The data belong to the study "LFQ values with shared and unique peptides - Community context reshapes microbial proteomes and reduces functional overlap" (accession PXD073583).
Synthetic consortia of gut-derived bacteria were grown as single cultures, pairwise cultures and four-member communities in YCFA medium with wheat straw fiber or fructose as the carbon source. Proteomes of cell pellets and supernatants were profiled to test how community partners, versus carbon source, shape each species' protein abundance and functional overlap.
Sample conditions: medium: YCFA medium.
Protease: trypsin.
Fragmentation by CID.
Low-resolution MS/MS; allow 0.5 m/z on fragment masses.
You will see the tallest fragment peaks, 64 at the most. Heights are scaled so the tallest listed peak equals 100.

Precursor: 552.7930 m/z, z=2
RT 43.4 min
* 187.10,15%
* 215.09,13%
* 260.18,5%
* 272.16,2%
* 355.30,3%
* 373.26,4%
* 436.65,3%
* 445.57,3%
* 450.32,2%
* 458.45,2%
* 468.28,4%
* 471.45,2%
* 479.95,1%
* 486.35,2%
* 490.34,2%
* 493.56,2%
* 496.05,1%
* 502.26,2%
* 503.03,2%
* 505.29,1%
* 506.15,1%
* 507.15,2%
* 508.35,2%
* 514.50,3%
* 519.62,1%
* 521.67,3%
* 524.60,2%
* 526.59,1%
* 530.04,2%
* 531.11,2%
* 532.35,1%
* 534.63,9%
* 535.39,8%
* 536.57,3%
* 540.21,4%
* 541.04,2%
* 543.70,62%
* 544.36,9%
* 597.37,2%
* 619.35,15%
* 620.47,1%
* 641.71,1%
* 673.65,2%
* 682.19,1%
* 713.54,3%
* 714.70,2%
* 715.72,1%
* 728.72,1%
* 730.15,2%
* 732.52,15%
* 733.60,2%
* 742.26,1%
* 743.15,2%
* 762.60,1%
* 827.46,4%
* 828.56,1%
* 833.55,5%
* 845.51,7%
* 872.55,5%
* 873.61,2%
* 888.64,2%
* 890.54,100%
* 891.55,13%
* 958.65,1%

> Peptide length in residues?
10 amino acid residues.

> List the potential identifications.
TLGTIEDDIK [0.99]

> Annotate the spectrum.
y_2+ at 260.18, y_5+ at 619.35, y_6+ at 732.52, y_7+ at 833.55, y_8+ at 890.54, b_2+ at 215.09, b_4+ at 373.26, b_8+ at 845.51, y_8-H2O+ at 872.55, b_4-H2O+ at 355.30, b_5-H2O+ at 468.28, b_8-H2O+ at 827.46, a_2+ at 187.10, prec-H2O++ at 543.70, y_5+ 13C at 620.47, y_6+ 13C at 733.60, b_8-H2O+ 13C at 828.56, y_8+ 13C at 891.55

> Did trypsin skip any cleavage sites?
It has none.

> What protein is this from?
Putative aldouronate transport system substrate-binding protein (SAMN02745229_03075, A0A1M6B2Y1, Butyrivibrio fibrisolvens), residues 467 to 476.

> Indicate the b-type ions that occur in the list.
b2, b4 and b8.